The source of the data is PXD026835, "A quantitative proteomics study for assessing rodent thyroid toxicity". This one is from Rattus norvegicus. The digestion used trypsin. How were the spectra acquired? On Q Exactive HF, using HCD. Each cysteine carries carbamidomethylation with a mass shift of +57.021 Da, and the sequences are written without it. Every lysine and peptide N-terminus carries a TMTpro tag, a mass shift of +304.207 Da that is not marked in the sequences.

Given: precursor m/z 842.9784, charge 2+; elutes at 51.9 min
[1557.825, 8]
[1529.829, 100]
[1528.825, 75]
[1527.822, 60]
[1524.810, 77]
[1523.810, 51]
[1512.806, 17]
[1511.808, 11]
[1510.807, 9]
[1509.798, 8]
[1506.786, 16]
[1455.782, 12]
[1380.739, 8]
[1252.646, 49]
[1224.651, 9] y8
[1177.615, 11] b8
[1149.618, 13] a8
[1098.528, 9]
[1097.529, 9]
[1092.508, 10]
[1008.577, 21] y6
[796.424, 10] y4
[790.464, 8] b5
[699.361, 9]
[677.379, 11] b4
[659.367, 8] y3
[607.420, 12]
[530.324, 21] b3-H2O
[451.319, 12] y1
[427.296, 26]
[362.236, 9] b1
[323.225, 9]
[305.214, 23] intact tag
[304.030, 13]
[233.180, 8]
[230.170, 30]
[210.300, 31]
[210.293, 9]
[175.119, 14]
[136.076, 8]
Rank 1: GVSEIVHEGK with a sodium ion in place of a proton (+21.982 Da); the site is not settled (confidence 0.40); else other (confidence 0.60)
Precursor neutral mass: 1683.942 Da